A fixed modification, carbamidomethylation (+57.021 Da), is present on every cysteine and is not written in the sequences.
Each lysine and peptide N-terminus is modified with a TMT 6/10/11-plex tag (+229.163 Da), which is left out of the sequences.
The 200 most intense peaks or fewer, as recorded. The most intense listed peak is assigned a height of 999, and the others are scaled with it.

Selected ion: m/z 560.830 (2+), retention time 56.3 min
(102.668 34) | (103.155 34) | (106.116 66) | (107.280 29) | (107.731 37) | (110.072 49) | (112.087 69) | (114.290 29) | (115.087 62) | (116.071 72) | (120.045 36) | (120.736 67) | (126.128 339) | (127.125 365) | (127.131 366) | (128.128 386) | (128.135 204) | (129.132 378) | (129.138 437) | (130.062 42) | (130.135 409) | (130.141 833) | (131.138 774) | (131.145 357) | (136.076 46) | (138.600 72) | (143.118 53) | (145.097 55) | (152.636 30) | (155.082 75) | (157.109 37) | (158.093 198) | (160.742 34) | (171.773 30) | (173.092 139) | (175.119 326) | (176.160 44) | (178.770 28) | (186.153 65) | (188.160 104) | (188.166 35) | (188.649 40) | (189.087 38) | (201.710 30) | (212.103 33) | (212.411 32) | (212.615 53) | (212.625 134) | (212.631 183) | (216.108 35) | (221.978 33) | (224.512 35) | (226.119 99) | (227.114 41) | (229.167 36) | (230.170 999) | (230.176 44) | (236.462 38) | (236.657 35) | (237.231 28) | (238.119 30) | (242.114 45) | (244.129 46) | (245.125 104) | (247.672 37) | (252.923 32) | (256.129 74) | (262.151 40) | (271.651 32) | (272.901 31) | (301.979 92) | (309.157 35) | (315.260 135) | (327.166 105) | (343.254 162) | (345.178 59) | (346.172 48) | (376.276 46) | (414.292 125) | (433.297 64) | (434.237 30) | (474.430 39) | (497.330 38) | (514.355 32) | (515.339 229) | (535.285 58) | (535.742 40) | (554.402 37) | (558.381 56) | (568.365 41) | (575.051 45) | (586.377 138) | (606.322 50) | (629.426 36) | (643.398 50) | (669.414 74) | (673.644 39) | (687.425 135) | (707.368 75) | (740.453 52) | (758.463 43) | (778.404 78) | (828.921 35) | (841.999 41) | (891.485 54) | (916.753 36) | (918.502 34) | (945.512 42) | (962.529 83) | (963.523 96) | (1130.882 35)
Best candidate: LATATATSR 99%
Modified residues: only the fixed ones; Calculated monoisotopic mass: 1119.6451 Da; Share of listed intensity explained: 70%; Cleavages seen: 8 of 8; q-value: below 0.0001; Neutral mass: 1119.645 Da; Order not shown by the fragments: none
Labelled peaks: cleaved tag at 230.170 | tag reporter at 130.141 | tag reporter at 131.138 | tag reporter at 129.138 | tag reporter at 130.135 | tag reporter at 128.128 | tag reporter at 129.132 | tag reporter at 127.131 | tag reporter at 127.125 | tag reporter at 131.145 | tag reporter at 126.128 | y1 at 175.119 | b3 at 515.339 | tag reporter at 128.135 | y1-17 at 158.093 | b1 at 343.254 | b4 at 586.377 | a1 at 315.260 | b5 at 687.425 | b2 at 414.292 | y2-17 at 245.125 | internal-ATA-18 at 226.119 | y8 at 778.404 | y7 at 707.368 | b5-18 at 669.414 | immonium R-17 at 112.087 | internal-ATAT at 345.178 | y5 at 535.285 | a4 at 558.381 | b6-18 at 740.453 | y6 at 606.322 | y3-17 at 346.172 | internal-ATA at 244.129 | b6 at 758.463 | b4-18 at 568.365 | y2 at 262.151 | b3-18 at 497.330 | y1-18 at 157.109 | y4 at 434.237

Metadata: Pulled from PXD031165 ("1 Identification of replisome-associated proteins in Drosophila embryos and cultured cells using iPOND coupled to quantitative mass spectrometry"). Species of origin: Drosophila melanogaster. Recorded for this sample: material: whole embryos; time: 3-5 h after egg laying (post-MZT); extract: iPOND streptavidin pull-down of EdU-labelled nascent chromatin; multiplexed conditions: EdU pulse and thymidine chase replicates. The proteins were cleaved with trypsin. The technique used to fragment the peptides was HCD.